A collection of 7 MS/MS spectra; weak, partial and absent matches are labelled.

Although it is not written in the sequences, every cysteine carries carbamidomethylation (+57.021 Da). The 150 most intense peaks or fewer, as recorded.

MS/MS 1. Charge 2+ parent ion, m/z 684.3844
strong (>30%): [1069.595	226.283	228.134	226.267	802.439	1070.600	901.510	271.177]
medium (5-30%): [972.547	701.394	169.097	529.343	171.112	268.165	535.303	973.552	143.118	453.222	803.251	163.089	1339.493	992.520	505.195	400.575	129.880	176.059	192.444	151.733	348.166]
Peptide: VAGAPAVTGDVAALR
Est. probability: 0.99
Peak assignments: 143.118 (a2), 169.097 (int(AP)), 171.112 (b2), 228.134 (b3), 268.165 (int(PAV)), 271.177 (y2-17), 529.343 (y5), 535.303 (y11^2+), 701.394 (y7), 802.439 (y8), 901.510 (y9), 972.547 (y10), 973.552 (y10 M+1), 1069.595 (y11), 1070.600 (y11 M+1)

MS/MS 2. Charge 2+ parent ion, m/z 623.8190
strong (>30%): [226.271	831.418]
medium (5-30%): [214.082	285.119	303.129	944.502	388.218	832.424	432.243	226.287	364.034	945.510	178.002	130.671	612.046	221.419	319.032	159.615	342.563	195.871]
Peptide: SGSAIGGDAVVDAK
Est. probability: 0.60
Other possibilities: none of these 0.40
Peak assignments: 214.082 (b3-18), 285.119 (b4-18), 303.129 (b4), 432.243 (y4), 831.418 (y9), 832.424 (y9 M+1), 944.502 (y10), 945.510 (y10 M+1)

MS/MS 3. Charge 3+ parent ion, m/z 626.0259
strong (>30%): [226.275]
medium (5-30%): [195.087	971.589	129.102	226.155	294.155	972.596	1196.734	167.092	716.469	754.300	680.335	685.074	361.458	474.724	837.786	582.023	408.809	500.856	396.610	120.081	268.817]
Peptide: GHVTADVPKPGTPIFIVK
Est. probability: 0.90
Peak assignments: 120.081 (immonium F), 129.102 (y1-18), 167.092 (a2), 195.087 (b2), 294.155 (b3), 680.335 (b7), 716.469 (y6), 971.589 (y9), 972.596 (y9 M+1), 1196.734 (y11)

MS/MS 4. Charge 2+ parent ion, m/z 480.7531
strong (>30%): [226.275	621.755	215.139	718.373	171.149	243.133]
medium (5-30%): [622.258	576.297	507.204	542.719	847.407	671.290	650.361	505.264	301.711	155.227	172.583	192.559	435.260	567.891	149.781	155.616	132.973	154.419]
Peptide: LEAAAGSVDK
Est. probability: 0.90
Peak assignments: 215.139 (a2), 243.133 (b2), 505.264 (y5), 576.297 (y6), 718.373 (y8), 847.407 (y9)

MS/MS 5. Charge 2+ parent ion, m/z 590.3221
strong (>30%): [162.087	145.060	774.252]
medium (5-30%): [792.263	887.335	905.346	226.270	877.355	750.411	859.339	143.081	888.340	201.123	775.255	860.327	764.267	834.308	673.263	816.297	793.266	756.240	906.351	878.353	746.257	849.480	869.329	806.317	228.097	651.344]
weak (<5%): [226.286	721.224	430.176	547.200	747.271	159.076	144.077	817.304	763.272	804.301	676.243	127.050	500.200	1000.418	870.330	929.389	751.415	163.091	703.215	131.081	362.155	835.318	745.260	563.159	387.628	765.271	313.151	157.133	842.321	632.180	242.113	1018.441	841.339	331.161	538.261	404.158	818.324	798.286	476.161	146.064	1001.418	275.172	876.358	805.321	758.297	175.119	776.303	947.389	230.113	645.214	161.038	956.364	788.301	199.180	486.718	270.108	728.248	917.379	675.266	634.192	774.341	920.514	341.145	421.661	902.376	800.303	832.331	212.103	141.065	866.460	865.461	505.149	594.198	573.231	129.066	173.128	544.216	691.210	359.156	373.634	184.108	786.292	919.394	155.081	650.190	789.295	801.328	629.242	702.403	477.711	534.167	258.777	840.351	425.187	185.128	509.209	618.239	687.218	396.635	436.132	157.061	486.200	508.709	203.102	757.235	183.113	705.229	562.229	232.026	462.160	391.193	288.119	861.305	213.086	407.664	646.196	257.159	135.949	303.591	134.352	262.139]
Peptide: TGTAVVLFTDR
Est. probability: 0.90
Peak assignments: 131.081 (a2), 141.065 (b2-18), 159.076 (b2), 175.119 (y1), 242.113 (b3-18), 313.151 (b4-18), 331.161 (b4), 391.193 (y3), 538.261 (y4), 651.344 (y5), 750.411 (y6), 751.415 (y6 M+1), 849.480 (y7), 920.514 (y8)

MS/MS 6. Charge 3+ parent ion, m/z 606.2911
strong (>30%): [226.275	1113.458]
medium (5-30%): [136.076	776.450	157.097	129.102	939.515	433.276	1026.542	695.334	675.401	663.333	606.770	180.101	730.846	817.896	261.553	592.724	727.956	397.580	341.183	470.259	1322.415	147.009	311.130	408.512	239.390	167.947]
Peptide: SPTAASM(ox)ESYTLEGTKK
Est. probability: 0.90
Peak assignments: 129.102 (y1-18), 136.076 (immonium Y), 157.097 (a2), 341.183 (int(PTAA)), 433.276 (y4), 470.259 (y8^2+), 663.333 (y12-64^2+), 675.401 (y6), 695.334 (y12^2+), 730.846 (y13^2+), 776.450 (y7), 939.515 (y8), 1026.542 (y9)

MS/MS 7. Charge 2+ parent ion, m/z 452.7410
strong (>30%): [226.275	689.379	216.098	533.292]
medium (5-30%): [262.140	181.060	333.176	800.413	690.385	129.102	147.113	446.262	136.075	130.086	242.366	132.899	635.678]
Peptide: SQGVSIADK
Est. probability: 0.99
Peak assignments: 129.102 (y1-18), 130.086 (y1-17), 147.113 (y1), 216.098 (b2), 262.140 (y2), 333.176 (y3), 446.262 (y4), 533.292 (y5), 689.379 (y7), 690.385 (y7 M+1), 800.413 (y8-17)

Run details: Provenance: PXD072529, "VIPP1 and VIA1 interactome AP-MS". Species listed for the study: Synechocystis sp. PCC 6803 and Chlamydomonas reinhardtii. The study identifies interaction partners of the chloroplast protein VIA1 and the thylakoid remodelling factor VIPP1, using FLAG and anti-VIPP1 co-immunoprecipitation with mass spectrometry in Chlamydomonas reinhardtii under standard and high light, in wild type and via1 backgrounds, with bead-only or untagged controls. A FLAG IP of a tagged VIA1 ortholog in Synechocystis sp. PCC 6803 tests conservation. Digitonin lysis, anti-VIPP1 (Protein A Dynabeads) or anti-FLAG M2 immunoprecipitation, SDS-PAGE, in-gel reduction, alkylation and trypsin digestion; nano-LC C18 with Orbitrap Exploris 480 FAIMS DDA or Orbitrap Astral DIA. The sample: extract: co-immunoprecipitation eluate, in-gel trypsin digest. The proteins underwent trypsin digestion. The peptide ions were fragmented by HCD.